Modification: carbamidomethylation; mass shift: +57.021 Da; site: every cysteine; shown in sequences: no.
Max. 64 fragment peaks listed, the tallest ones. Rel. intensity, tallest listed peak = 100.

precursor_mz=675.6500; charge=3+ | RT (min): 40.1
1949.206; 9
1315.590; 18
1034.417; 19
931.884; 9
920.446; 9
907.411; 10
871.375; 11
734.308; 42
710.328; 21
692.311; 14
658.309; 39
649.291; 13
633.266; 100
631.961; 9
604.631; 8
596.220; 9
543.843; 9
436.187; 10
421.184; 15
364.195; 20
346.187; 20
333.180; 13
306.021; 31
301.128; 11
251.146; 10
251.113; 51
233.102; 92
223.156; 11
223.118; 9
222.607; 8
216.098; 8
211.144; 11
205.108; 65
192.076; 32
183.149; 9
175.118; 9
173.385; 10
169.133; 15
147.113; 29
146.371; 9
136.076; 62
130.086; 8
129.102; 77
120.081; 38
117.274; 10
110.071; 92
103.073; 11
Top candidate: (ac)-AHLMSQPLAYHTPDCNK, good, 85%; or something else, speculative, 15%
Modifications: acetylation on the N-terminus | Error: +1.9 ppm | Intensity explained: 70% | Bond coverage: 9 of 16 | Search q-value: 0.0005 | Protein's organism: Homo sapiens | Order not fixed by the main ion series: A1-H2, M4-Q6, P7-A9, P13-D14, C15-N16
Annotation: 110.07 = immonium H | 129.10 = y1-H2O | 130.09 = y1-NH3 | 136.08 = immonium Y | 147.11 = y1 | 183.15 = PL-CO internal | 211.14 = PL internal | 216.10 = SQ internal | 223.12 = a2 | 233.10 = b2-H2O | 251.11 = b2 | 301.13 = YH internal | 346.19 = b3-H2O | 364.20 = b3 | 421.18 = y3 | 436.19 = y7^2 | 633.27 = y5 | 649.29 = y11-H2O^2 | 658.31 = y11^2 | 692.31 = b6-H2O | 710.33 = b6 | 734.31 = y6 | 871.38 = y7 | 1034.42 = y8 | 1315.59 = y11

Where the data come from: Sample from Homo sapiens. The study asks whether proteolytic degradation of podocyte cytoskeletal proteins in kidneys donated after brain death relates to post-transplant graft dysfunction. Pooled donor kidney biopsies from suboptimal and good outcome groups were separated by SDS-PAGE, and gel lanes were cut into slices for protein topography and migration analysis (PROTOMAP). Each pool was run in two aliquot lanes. Sample conditions: run type: fraction series; material: kidney cortex biopsy, pooled; fraction: gel slice 15. The peptides come from proteins digested with trypsin. Measurements were performed with Q Exactive HF as the instrument.